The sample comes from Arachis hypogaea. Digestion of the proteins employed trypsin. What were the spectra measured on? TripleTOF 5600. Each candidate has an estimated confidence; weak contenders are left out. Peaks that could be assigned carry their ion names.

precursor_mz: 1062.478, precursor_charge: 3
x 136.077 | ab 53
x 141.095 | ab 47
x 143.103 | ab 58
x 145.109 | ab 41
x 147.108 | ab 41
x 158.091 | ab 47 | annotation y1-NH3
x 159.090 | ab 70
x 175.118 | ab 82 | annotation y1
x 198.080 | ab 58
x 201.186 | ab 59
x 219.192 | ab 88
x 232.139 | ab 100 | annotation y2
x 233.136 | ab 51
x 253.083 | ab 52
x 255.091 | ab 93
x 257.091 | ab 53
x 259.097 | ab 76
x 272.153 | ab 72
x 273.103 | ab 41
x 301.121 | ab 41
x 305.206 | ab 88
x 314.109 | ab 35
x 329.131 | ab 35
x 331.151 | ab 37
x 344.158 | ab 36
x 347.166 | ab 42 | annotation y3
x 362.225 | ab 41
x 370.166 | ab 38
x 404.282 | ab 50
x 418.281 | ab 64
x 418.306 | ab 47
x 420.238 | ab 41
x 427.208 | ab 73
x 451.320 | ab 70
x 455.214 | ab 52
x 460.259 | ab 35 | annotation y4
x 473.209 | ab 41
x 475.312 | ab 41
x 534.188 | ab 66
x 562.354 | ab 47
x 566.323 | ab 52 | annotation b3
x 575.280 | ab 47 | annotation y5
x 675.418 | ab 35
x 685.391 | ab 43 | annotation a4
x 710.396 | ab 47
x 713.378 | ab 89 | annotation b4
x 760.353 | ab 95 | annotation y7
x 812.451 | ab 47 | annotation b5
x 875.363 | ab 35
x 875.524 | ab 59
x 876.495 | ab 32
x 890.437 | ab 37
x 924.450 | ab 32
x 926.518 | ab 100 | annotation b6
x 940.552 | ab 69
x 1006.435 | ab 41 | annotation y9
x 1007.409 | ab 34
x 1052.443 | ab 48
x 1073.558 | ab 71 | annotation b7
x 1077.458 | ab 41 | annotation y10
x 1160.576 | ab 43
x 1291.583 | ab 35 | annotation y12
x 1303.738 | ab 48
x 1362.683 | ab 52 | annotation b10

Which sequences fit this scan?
{"[iTRAQ8plex]-GFGFVNFSSDESASSALTAMDGQDLN[Deamidated]GR": "almost certain, 98%"}

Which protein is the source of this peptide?
RRM domain-containing protein (Ahy_B06g082323, A0A444YN73), residues 78 to 105.

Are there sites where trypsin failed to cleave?
Count: 0.